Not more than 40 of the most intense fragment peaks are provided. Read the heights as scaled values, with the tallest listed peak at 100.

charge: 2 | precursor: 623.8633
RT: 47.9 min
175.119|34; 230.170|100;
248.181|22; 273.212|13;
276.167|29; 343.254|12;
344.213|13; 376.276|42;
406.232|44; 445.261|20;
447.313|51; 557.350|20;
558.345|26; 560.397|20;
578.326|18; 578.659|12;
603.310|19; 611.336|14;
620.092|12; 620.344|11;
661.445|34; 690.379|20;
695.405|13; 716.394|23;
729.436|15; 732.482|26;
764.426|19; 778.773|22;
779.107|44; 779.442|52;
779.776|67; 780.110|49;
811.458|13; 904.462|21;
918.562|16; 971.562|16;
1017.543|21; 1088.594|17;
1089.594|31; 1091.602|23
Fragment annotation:
mz,ion
175.119,y1
230.170,whole tag
276.167,y2
343.254,b1
557.350,b3
690.379,y6
729.436,b5
971.562,b7
Ranked matches:
  [TMT6plex]-IVDATIETR (confidence 99%)
Formula: C51[13C]4H96N13[15N]O18 | Calculated monoisotopic mass: 1245.7132 Da | Precursor error: -0.9 ppm | Bonds covered: 5 of 8 | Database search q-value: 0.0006 | Order not fixed by the main ion series: V2-D3, A4-T5, I6-E7

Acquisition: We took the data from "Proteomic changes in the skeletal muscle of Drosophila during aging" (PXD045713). The origin of the sample is Drosophila melanogaster. Recorded for this sample: run type: fraction series; strain: w1118; material: thorax (skeletal muscle), male; mixed conditions: age 1 week and 8 weeks; fraction: 14. Peptides were produced with trypsin as the protease. Mass spectrometer: Orbitrap Fusion. Fragmentation method: HCD.